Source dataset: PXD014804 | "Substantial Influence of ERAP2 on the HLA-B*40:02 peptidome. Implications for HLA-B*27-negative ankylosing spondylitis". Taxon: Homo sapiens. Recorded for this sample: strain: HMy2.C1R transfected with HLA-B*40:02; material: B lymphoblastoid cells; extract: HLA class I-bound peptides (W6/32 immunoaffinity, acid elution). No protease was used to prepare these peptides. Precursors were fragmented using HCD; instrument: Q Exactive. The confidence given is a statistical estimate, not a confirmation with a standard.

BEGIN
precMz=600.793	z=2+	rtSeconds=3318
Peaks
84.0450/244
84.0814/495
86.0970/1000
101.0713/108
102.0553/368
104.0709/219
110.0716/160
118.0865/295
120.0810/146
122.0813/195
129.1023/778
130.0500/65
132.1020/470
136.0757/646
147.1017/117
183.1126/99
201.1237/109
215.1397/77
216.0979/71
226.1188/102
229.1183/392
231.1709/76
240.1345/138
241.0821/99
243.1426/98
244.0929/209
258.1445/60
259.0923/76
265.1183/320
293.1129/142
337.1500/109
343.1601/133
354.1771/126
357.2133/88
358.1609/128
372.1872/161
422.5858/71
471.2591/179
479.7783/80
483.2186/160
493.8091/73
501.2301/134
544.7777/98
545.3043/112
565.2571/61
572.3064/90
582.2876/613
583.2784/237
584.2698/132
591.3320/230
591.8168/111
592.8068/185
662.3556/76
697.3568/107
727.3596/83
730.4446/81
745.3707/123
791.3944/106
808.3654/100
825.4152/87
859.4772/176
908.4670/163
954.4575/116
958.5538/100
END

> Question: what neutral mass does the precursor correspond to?
1199.571 Da, calculated as (m/z − 1.00728) × 2.

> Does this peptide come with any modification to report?
Negative.

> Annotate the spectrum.
118.09 (y1+ +V); 908.47 (y7+); 293.11 (b2+ +YE); 584.27 (b4+ +KY); 697.36 (b5+ +L); 825.42 (b6+ +Q); 954.46 (b7+ +E); 229.12 (y2-H2O+); 358.16 (y3-H2O+); 265.12 (a2+); 84.05 (imm E-H2O); 84.08 (imm K-NH3); 86.10 (imm L/I); 101.07 (imm Q); 102.06 (imm E); 136.08 (imm Y)

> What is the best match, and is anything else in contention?
YEKYLQEEV
How sure: high

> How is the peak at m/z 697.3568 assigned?
Peak m/z 697.3568 -> b5+: the first 5 residues (YEKYL), charge 1+.

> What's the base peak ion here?
At m/z 86.0970: imm L/I, corresponding to the immonium ion of leucine or isoleucine.